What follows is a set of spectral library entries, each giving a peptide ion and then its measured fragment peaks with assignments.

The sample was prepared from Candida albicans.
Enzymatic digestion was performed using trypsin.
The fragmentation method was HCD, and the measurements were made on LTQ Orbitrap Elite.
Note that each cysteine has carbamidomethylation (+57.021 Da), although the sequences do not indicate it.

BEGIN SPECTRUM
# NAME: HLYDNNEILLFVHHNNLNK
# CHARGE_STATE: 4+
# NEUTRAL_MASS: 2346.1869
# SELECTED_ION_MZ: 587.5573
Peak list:
102.056 2230 (imm E), 110.072 3604 (imm H), 120.082 5239 (imm F), 129.103 3381 (y1-H2O)
130.066 4507, 130.087 1218 (y1-NH3), 136.077 1541 (imm Y), 143.082 1097
147.114 2656 (y1), 159.093 6055, 171.150 10000, 199.145 5947
199.182 1736, 216.098 1722, 223.157 1057 (a2), 227.177 1829
244.167 3357, 251.152 2181 (b2), 261.158 1628 (y2), 270.183 2241
372.227 1072, 486.212 1537, 528.319 1509, 551.322 1490
599.296 1118, 618.341 1158 (y10²⁺), 629.366 1677, 643.286 1230 (b5)
656.319 2788, 674.881 1400 (y11²⁺), 707.413 2610, 739.393 1154 (y6)
757.331 1440 (b6), 833.456 1708, 836.454 2161, 876.449 1102 (y7)
886.368 1351 (b7), 907.493 2341, 920.488 1462, 978.531 7715
END SPECTRUM
Assignment confidence: very high, 99%

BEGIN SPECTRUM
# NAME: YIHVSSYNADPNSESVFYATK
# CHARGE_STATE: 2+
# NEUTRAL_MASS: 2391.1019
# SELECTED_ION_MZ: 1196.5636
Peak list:
110.072 4648 (imm H), 120.082 728 (imm F), 129.103 1219 (y1-H2O), 130.087 582 (y1-NH3)
136.077 1428 (imm Y), 147.114 1031 (y1), 175.120 803, 209.140 1586 (int. HV-CO)
237.136 1942 (int. HV), 248.162 1991 (y2), 279.147 668, 319.199 1656 (y3)
378.217 657, 396.204 1229 (b3-H2O), 414.216 10000 (b3), 428.181 601 (int. PNSE)
482.264 1854 (y4), 485.290 967 (a4), 497.205 530, 513.285 2932 (b4)
600.317 1177 (b5), 629.333 2311 (y5), 669.340 765 (b6-H2O), 687.348 685 (b6)
815.448 709, 832.401 713 (b7-H2O), 874.373 1179, 964.456 641 (b8)
1035.496 620 (b9), 1058.494 1152 (y19²⁺), 1150.524 2539 (b10), 1152.517 726
1160.619 1206, 1242.609 4006 (y11), 1357.638 770 (y12), 1428.666 506 (y13)
1429.678 515 (y13+i), 1542.704 618 (y14), 1879.854 1587 (y17), 1907.879 632
END SPECTRUM
Assignment confidence: very high, 99%